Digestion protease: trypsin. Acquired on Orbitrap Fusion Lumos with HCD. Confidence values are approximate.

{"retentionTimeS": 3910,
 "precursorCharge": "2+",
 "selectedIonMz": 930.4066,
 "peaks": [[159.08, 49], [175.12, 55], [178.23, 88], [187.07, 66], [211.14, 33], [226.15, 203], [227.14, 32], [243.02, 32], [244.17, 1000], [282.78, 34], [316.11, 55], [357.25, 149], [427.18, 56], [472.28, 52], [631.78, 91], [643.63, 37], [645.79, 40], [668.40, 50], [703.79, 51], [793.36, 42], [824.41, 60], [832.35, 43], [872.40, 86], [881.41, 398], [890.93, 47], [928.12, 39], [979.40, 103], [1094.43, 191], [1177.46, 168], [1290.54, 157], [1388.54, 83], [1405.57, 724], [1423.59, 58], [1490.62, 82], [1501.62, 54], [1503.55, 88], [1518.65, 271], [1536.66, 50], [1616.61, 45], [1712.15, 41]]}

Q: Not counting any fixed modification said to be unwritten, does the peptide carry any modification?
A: Yes, it is modified: phosphorylation on T10.

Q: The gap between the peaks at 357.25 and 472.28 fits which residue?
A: The spacing comes out at 115.03. That corresponds to aspartate (D), residue mass 115.03.

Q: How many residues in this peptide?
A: 15 residues in total.

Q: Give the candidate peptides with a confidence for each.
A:
1. DAEMDRNFDT(+79.97)LDLPK | highly likely

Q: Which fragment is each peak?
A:
a2	159.08
b2	187.07
internal LP	211.14
y2-H2O	226.15
y2-NH3	227.14
y2	244.17
b3	316.11
y3	357.25
y4	472.28
y6-H3PO4	668.40
y7	881.41
b8	979.40
b9	1094.43
b10-H3PO4	1177.46
b11-H3PO4	1290.54
b11	1388.54
b12-H3PO4	1405.57
b12	1503.55
b13-H3PO4	1518.65
b13	1616.61

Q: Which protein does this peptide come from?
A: Splicing regulator ARVCF (Arvcf, P98203), residues 634 to 648.

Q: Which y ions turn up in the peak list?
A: y2, y3, y4 and y7.

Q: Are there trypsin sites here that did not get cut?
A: missed=1; after R6.

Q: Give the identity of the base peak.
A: The peak at m/z 244.17 is y2: the last 2 residues (PK), charge 1+.